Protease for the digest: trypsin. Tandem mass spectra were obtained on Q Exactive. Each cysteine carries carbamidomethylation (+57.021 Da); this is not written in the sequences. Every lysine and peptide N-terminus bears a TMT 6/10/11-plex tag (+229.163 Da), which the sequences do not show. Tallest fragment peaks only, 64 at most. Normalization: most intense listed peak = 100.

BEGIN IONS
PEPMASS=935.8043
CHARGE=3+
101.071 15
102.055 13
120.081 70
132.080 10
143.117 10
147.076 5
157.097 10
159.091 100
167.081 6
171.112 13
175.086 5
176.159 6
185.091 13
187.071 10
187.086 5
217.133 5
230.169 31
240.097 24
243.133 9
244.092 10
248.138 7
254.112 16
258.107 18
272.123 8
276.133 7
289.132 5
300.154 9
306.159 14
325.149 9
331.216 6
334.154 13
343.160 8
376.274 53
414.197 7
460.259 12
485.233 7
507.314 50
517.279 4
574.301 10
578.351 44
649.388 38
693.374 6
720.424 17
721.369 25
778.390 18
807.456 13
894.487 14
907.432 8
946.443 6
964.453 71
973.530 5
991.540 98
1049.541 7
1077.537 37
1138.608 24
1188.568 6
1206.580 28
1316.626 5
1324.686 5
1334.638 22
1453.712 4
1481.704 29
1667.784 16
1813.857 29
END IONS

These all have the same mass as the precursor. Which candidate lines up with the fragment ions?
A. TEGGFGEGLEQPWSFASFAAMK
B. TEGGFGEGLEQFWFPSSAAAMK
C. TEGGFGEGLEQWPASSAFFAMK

Candidate B, TEGGFGEGLEQFWFPSSAAAMK. b and y ions with a match: 15 for A, 23 for B and 14 for C.

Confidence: almost certain, 99%
Identified fragments: {"376.274": "y1", "507.314": "y2", "578.351": "y3", "649.388": "y4", "720.424": "y5", "807.456": "y6", "894.487": "y7", "991.540": "y8", "1138.608": "y9", "1324.686": "y10", "331.216": "b1", "460.259": "b2", "517.279": "b3", "574.301": "b4", "721.369": "b5", "778.390": "b6", "907.432": "b7", "964.453": "b8", "1077.537": "b9", "1206.580": "b10", "1334.638": "b11", "1481.704": "b12", "1667.784": "b13", "973.530": "y8-H2O", "946.443": "b8-H2O", "1188.568": "b10-H2O", "1316.626": "b11-H2O", "693.374": "a5", "1049.541": "a9", "1453.712": "a12", "143.117": "internal GL-CO", "157.097": "internal PS-CO", "167.081": "internal PS-H2O", "171.112": "internal GL", "185.091": "internal PS", "187.071": "internal EG", "240.097": "internal EQ-H2O", "243.133": "internal LE", "244.092": "internal EGG", "248.138": "internal QF-CO", "254.112": "internal PSS-H2O", "258.107": "internal EQ", "272.123": "internal PSS", "276.133": "internal QF", "300.154": "internal EGL", "306.159": "internal FW-CO", "334.154": "internal FW", "343.160": "internal PSSA", "414.197": "internal PSSAA", "485.233": "internal PSSAAA", "101.071": "imm Q", "102.055": "imm E", "120.081": "imm F", "159.091": "imm W", "230.169": "tag ion"}